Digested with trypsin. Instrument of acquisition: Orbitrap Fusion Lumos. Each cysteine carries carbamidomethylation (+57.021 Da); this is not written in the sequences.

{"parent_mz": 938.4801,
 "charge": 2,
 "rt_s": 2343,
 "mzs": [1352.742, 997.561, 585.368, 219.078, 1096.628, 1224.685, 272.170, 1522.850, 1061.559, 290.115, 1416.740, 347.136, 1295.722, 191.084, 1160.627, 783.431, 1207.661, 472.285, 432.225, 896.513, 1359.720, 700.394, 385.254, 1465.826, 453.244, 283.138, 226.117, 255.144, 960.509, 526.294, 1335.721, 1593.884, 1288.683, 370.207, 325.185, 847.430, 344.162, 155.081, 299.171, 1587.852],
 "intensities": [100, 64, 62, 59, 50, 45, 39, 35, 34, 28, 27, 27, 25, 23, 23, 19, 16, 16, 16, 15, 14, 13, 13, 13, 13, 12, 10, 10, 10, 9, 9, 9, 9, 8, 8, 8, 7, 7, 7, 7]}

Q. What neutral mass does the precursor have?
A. Neutral mass = 2 × (m/z − 1.00728) = 1874.946 Da.

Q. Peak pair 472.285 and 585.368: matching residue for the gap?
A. That is a gap of 113.083, so it matches leucine or isoleucine (L/I) (residue mass 113.084).

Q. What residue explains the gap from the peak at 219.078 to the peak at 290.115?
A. The distance between the peaks is 71.037, which fits the residue mass of alanine (A), 71.037.

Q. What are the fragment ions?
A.
* 272.170 = y2 +PR
* 385.254 = y3 +L
* 472.285 = y4 +S
* 585.368 = y5 +L
* 700.394 = y6 +D
* 847.430 = y7 +M(+15.99)
* 960.509 = y8 +I
* 1061.559 = y9 +T
* 1160.627 = y10 +V
* 1288.683 = y11 +Q
* 1359.720 = y12 +A
* 1416.740 = y13 +G
* 219.078 = b2 +M(+15.99)A
* 290.115 = b3 +A
* 347.136 = b4 +G
* 255.144 = y2-NH3
* 783.431 = y7-CH4SO
* 896.513 = y8-CH4SO
* 997.561 = y9-CH4SO
* 1096.628 = y10-CH4SO
* 1224.685 = y11-CH4SO
* 1295.722 = y12-CH4SO
* 1352.742 = y13-CH4SO
* 1465.826 = y14-CH4SO
* 1522.850 = y15-CH4SO
* 1593.884 = y16-CH4SO
* 155.081 = b2-CH4SO
* 226.117 = b3-CH4SO
* 283.138 = b4-CH4SO
* 453.244 = b6-CH4SO
* 191.084 = a2
* 299.171 = int AQV
* 370.207 = int LGAQ

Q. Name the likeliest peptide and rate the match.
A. M(+15.99)AAGLGAQVTIM(+15.99)DLSLPR
Estimated confidence: 0.99

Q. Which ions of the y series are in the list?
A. y2, y3, y4, y5, y6, y7, y8, y9, y10, y11, y12 and y13.

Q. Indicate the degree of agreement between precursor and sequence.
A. Error -7.3 ppm vs. calculated m/z 938.4870.